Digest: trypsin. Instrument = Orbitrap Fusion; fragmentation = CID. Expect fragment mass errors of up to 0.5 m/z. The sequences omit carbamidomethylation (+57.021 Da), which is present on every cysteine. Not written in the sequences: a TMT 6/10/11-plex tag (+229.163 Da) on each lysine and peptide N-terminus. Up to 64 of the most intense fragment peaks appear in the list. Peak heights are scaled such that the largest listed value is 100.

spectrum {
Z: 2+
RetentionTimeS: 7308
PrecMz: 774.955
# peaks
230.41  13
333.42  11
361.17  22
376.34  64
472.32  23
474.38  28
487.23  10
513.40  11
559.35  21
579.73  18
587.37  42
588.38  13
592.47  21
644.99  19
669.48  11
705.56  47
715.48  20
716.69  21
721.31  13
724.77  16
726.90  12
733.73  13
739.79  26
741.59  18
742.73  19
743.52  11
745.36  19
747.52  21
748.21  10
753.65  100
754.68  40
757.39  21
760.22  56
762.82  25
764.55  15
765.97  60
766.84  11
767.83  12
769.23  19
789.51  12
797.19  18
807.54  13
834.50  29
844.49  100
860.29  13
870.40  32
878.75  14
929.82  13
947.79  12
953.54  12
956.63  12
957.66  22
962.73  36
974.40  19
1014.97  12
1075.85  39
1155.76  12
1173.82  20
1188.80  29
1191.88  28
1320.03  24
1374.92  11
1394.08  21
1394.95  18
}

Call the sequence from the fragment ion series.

The neutral mass calculated from the precursor m/z 774.955 and charge 2+ is 1547.895 Da.

In the y series, reading runs from the C-terminus and begins at water plus a proton (19.018):
y1 376.34: +357.32 = K(+229.16)
y3 592.47: +216.13 = a gap (could be D + T, or E + S, in either order)
y4 705.56: +113.09 = L/I
y5 834.50: +128.94 = E
y6 962.73: +128.23 = Q
y7 1075.85: +113.12 = L/I
y8 1188.80: +112.95 = L/I
Remainder from the last y ion to MH+: 360.10 = M with the terminal +229.16

b fragments, read from the N-terminus, starting with one proton (1.007):
b1 361.17: +360.16 = M with the terminal +229.16
b2 474.38: +113.21 = L/I
b3 587.37: +112.99 = L/I
b4 715.48: +128.11 = Q
b5 844.49: +129.01 = E
b6 957.66: +113.17 = L/I
b8 1173.82: +216.16 = a gap (could be D + T, or E + S, in either order)
Remainder from the last b ion to MH+ minus water: 357.07 = K(+229.16)

Putting the steps together: MLLQEL[gap 216.16]K. This is not a full sequence. Mass does not tell L from I, so L stands for either.

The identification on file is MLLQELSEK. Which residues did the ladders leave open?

- SE: calculated 216.075, observed 216.16
Peptide mass: 1547.900 Da (calculated).

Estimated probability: 99%
Ion assignments: 376.34 is y1; 592.47 is y3; 705.56 is y4; 834.50 is y5; 962.73 is y6; 1075.85 is y7; 1188.80 is y8; 361.17 is b1; 474.38 is b2; 587.37 is b3; 715.48 is b4; 844.49 is b5; 957.66 is b6; 1173.82 is b8; 1155.76 is b8-18; 333.42 is a1; 765.97 is prec-18^2+; 588.38 is b3 isotope